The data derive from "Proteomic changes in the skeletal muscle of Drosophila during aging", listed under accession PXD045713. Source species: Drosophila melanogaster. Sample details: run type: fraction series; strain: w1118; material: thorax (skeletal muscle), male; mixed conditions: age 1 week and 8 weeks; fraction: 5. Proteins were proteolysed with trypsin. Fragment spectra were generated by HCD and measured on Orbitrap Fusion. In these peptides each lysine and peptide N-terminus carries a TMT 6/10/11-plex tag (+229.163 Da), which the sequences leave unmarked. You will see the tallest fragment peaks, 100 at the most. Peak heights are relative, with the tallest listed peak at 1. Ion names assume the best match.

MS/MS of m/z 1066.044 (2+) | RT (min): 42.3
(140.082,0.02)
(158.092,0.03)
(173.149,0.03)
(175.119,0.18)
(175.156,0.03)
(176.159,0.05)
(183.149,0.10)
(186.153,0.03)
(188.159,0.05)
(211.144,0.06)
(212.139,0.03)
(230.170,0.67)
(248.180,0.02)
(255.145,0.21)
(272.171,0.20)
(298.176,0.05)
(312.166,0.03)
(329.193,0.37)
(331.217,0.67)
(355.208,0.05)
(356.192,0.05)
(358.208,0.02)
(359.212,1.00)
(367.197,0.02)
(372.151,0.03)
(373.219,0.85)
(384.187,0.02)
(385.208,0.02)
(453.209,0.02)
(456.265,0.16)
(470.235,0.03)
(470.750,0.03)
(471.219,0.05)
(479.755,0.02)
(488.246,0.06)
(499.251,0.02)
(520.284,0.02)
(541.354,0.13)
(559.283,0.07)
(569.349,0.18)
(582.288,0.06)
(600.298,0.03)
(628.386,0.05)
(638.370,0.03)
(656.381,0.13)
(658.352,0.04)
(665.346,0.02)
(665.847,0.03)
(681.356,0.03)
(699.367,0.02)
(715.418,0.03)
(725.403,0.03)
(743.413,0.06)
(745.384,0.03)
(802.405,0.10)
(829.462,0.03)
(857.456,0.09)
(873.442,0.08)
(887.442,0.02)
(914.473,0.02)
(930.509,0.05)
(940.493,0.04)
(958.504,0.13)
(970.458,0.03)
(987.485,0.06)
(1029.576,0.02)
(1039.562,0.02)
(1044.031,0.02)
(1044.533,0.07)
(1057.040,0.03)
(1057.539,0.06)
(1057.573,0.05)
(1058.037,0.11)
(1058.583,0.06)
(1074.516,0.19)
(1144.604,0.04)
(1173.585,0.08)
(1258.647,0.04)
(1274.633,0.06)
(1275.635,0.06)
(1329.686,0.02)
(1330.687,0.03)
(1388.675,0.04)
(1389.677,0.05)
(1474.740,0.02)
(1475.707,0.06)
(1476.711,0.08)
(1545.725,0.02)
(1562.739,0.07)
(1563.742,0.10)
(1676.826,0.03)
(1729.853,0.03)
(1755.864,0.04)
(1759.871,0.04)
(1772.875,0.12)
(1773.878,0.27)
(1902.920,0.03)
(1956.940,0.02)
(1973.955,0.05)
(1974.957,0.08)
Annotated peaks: {"y(1)-17": 158.092, "y(1)": 175.119, "int. PL-28": 183.149, "int. PL": 211.144, "whole tag": 230.170, "y(2)-17": 255.145, "y(2)": 272.171, "int. PLS": 298.176, "a(1)": 331.217, "y(3)-18": 355.208, "y(3)-17": 356.192, "b(1)": 359.212, "y(3)": 373.219, "int. PLSS": 385.208, "b(2)": 456.265, "y(4)-18": 470.235, "y(4)-17": 471.219, "y(4)": 488.246, "int. PLSSN": 499.251, "a(3)": 541.354, "y(5)": 559.283, "b(3)": 569.349, "int. PLSSNT": 600.298, "a(4)": 628.386, "b(4)-18": 638.370, "b(4)": 656.381, "y(6)": 658.352, "a(5)": 715.418, "b(5)-18": 725.403, "b(5)": 743.413, "y(7)": 745.384, "y(8)": 802.405, "a(6)": 829.462, "b(6)": 857.456, "y(9)": 873.442, "a(7)": 930.509, "b(7)-18": 940.493, "b(7)": 958.504, "y(10)-17": 970.458, "y(10)": 987.485, "a(8)": 1029.576, "b(8)-18": 1039.562, "precursor-18^2": 1057.040, "precursor-17^2": 1057.539, "b(8)": 1057.573, "precursor-17^2+i": 1058.037, "b(8)+i": 1058.583, "y(11)": 1074.516, "b(9)": 1144.604, "y(12)": 1173.585, "b(10)": 1258.647, "y(13)": 1274.633, "y(13)+i": 1275.635, "b(11)": 1329.686, "b(11)+i": 1330.687, "y(14)": 1388.675, "y(14)+i": 1389.677, "y(15)": 1475.707, "y(15)+i": 1476.711, "y(16)-17": 1545.725, "y(16)": 1562.739, "y(16)+i": 1563.742, "y(18)-17": 1755.864, "y(18)": 1772.875}
Matches:
1. EPLSSNTVSNAGSVADTPR [0.99]
Modifications: only the fixed ones; Calculated monoisotopic mass: 2130.0756 Da; Taxon: Drosophila melanogaster; Order taken from the database: none